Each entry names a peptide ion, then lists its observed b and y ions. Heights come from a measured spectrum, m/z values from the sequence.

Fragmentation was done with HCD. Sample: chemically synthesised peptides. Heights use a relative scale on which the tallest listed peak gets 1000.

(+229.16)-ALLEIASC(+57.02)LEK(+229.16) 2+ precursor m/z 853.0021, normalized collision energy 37
(301.207 685) <b1>
(376.276 519) <y1>
(414.291 741) <b2>
(505.318 241) <y2>
(527.375 481) <b3>
(618.402 167) <y3>
(656.418 1000) <b4>
(769.502 407) <b5>
(778.433 185) <y4>
(840.539 315) <b6>
(865.465 370) <y5>
(927.571 130) <b7>
(936.502 463) <y6>
(1049.586 259) <y7>
(1087.602 74) <b8>
(1178.629 222) <y8>
(1200.686 56) <b9>
(1291.713 167) <y9>
(1329.729 93) <b10>
(1404.797 111) <y10>

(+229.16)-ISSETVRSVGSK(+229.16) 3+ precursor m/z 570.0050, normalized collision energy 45
(343.254 440) <b1>
(376.276 480) <y1>
(430.286 300) <b2>
(431.769 30) <y6(2+)>
(463.308 260) <y2>
(481.303 60) <y7(2+)>
(501.793 100) <b7(2+)>
(517.318 370) <b3>
(520.329 1000) <y3>
(531.827 150) <y8(2+)>
(545.309 40) <b8(2+)>
(596.348 30) <y9(2+)>
(619.398 390) <y4>
(623.354 30) <b10(2+)>
(639.864 30) <y10(2+)>
(646.361 890) <b4>
(666.870 40) <b11(2+)>
(683.380 130) <y11(2+)>
(706.430 550) <y5>
(747.409 650) <b5>
(846.477 270) <b6>
(1365.754 80) <y11>

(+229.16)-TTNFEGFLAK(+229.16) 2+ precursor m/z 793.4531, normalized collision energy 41
(331.218 740) <b1>
(376.276 1000) <y1>
(432.266 420) <b2>
(447.313 800) <y2>
(546.308 910) <b3>
(560.397 420) <y3>
(693.377 390) <b4>
(707.465 180) <y4>
(764.487 440) <y5>
(822.419 540) <b5>
(879.441 660) <b6>
(893.529 180) <y6>
(1026.509 440) <b7>
(1040.598 100) <y7>
(1139.593 160) <b8>
(1154.641 50) <y8>
(1210.631 80) <b9>
(1255.688 40) <y9>

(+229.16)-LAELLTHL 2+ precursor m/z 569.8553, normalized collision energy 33
(132.102 40) <y1>
(269.161 1000) <y2>
(343.254 180) <b1>
(370.208 320) <y3>
(483.293 60) <y4>
(504.308 400) <b7(2+)>
(543.334 240) <b3>
(656.418 590) <b4>
(769.502 920) <b5>
(796.456 40) <y7>
(870.550 960) <b6>

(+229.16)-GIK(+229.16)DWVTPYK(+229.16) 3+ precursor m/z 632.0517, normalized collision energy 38
(287.192 30) <b1>
(318.700 90) <y3(2+)>
(369.223 10) <y4(2+)>
(376.276 270) <y1>
(379.270 20) <b3(2+)>
(400.276 40) <b2>
(436.784 1000) <b4(2+)>
(529.824 350) <b5(2+)>
(539.339 100) <y2>
(579.358 320) <b6(2+)>
(629.882 250) <b7(2+)>
(636.392 560) <y3>
(678.408 20) <b8(2+)>
(737.440 290) <y4>
(747.940 30) <y8(2+)>
(759.940 40) <b9(2+)>
(836.508 60) <y5>
(872.561 80) <b4>
(1022.587 110) <y6>
(1058.640 40) <b5>
(1157.708 30) <b6>
(1258.756 40) <b7>

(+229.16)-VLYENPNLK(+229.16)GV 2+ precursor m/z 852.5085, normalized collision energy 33
(329.239 970) <b1>
(442.323 850) <b2>
(532.366 490) <y3>
(605.386 370) <b3>
(645.450 170) <y4>
(734.429 660) <b4>
(759.493 60) <y5>
(765.458 950) <b9(2+)>
(793.969 290) <b10(2+)>
(848.472 820) <b5>
(856.545 1000) <y6>
(970.588 490) <y7>
(1059.567 150) <b7>
(1099.631 330) <y8>
(1172.651 100) <b8>
(1262.694 350) <y9>
(1375.778 470) <y10>